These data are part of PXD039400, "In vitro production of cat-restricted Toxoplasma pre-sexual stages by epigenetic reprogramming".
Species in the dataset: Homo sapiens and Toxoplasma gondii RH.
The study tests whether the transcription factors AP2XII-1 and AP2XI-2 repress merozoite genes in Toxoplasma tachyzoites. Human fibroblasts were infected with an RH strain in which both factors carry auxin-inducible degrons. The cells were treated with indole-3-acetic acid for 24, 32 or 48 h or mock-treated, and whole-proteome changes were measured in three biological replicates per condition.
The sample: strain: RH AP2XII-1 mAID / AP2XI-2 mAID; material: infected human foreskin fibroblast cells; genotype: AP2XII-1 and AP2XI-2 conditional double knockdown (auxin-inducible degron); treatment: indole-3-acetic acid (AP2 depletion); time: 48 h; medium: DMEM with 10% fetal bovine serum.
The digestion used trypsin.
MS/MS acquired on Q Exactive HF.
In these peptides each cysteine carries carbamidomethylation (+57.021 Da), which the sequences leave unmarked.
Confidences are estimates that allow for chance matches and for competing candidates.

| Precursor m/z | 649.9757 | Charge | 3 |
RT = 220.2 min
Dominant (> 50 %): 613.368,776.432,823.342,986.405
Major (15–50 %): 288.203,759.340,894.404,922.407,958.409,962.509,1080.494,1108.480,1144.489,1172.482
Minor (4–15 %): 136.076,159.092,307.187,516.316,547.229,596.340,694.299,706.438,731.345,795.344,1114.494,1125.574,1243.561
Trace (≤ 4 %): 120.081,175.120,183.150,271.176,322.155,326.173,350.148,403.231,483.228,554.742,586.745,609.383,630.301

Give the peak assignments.
175.120 y1; 288.203 y2; 403.231 y3; 516.316 y4; 613.368 y5; 307.187 y5++; 776.432 y6; 962.509 y7; 1125.574 y8; 547.229 b4; 694.299 b5; 823.342 b6; 986.405 b7; 1172.482 b8; 586.745 b8++; 271.176 y2-NH3; 596.340 y5-NH3; 630.301 b5-CH4SO; 759.340 b6-CH4SO; 922.407 b7-CH4SO; 1108.480 b8-CH4SO; 795.344 a6; 958.409 a7; 1144.489 a8; 322.155 int. YW-CO; 326.173 int. PLD; 350.148 int. YW; 120.081 F immonium; 136.076 Y immonium; 159.092 W immonium

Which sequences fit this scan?
M(+15.99)RNEFEYWYPLDLR
Reliability: very strong, 99%